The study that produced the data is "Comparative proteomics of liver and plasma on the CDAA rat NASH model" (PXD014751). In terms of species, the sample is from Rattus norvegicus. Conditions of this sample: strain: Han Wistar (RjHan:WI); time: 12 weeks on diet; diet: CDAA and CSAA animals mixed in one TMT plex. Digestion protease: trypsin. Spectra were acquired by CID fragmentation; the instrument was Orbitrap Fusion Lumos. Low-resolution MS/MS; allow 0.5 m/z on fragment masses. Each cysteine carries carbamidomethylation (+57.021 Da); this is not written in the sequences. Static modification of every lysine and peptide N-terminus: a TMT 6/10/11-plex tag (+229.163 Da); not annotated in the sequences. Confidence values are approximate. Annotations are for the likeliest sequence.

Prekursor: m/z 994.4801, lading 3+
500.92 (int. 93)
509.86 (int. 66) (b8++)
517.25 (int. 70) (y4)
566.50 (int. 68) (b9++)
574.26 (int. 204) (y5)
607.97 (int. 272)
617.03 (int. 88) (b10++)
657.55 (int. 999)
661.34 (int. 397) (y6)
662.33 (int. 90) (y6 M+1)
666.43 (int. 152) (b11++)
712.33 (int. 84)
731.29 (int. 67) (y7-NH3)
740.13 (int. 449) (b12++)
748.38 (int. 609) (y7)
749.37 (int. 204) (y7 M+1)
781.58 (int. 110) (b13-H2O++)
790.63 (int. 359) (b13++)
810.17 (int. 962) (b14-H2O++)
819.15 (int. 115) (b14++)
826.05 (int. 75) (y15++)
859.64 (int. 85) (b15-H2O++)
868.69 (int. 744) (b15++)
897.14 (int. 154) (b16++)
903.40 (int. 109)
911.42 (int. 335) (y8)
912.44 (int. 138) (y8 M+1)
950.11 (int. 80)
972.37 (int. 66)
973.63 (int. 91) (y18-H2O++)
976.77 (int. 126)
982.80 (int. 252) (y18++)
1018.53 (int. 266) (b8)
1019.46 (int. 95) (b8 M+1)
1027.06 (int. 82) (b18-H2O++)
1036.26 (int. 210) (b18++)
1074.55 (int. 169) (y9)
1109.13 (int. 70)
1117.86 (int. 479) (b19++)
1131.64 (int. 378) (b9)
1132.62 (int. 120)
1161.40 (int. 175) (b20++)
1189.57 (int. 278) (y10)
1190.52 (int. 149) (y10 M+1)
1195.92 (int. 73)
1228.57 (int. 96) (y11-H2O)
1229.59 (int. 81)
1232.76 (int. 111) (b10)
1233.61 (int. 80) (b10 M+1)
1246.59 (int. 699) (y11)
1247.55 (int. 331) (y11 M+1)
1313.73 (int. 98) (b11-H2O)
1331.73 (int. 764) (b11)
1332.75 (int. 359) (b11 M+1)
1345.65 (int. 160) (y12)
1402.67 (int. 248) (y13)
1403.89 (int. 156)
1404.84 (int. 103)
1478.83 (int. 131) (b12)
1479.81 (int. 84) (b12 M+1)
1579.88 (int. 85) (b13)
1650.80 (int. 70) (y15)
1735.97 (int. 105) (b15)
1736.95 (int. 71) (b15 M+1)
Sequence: NASTDNSVITVFTGVGDYYSSGNDLR (firm)
Chemical formula: C125[13C]4H198N33[15N]O47
Calculated mass: 2980.4253 Da
Matched intensity: 83%
Bond coverage: 15 of 25
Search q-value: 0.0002
Precursor neutral mass: 2980.418 Da